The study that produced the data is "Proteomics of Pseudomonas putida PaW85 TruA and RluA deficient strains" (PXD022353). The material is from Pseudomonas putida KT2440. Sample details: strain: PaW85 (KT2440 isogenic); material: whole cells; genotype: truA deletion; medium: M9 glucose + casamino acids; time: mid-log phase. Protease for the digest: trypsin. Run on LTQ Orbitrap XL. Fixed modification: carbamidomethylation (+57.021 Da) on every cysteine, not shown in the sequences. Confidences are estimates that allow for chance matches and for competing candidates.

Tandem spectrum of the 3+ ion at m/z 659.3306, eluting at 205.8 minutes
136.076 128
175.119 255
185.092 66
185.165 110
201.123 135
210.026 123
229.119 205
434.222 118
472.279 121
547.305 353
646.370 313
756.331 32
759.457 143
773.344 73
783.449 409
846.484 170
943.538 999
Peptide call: VEMNLDAMEPSLVLMQR, probability 45%; else VEMNLDAMQPSLVLMQR with an M+1 precursor, probability 40%
The evidence is split between these peptides.
Marked peaks (first sequence):
ion	m/z
y1	175.119
internal PS	185.092
a2	201.123
b2	229.119
y3	434.222
y8(2+)	472.279
y4	547.305
y5	646.370
b7-NH3	756.331
y6	759.457
b7	773.344
y7	846.484
y8	943.538